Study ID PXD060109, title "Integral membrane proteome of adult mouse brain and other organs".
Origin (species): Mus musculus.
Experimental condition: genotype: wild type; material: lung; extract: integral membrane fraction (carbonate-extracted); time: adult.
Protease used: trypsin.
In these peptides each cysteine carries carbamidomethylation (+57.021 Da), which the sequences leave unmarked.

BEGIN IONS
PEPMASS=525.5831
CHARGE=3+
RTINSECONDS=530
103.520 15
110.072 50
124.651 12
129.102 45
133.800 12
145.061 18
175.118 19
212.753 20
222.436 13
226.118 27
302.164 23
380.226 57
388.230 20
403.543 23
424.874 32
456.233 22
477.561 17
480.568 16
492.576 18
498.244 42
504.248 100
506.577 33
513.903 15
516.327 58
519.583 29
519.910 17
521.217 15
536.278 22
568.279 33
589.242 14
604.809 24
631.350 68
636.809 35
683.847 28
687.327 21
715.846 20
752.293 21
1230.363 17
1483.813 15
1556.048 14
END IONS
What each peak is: y1 +R 175.118, y3 +NV 388.230, y4 +K 516.327, y5 +D 631.350, y6(2+) +K 380.226, y9(2+) +M[Oxidation]ND 568.279, y10(2+) +H 636.809, y11(2+) +T 687.327, y12(2+) +G 715.846, y12(3+) 477.561, y13(3+) +S 506.577, b2 +GS 145.061, y9-CH4SO(2+) 536.278, y10-CH4SO(2+) 604.809, y12-CH4SO(2+) 683.847, b8-CH4SO 752.293, parent-CH4SO(3+) 504.248, parent-H2O(3+) 519.583, parent-NH3(3+) 519.910, H immonium 110.072
Putative peptide: GSGTHM[Oxidation]NDKDKNVR
Posterior probability: 0.99
Other possibilities: n/a
Modified residues: oxidation on M6
Molecular formula: C61H103N23O24S
Calculated mass: 1573.7267 Da
Bonds covered: 10 of 13
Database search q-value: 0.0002
Organism: Mus musculus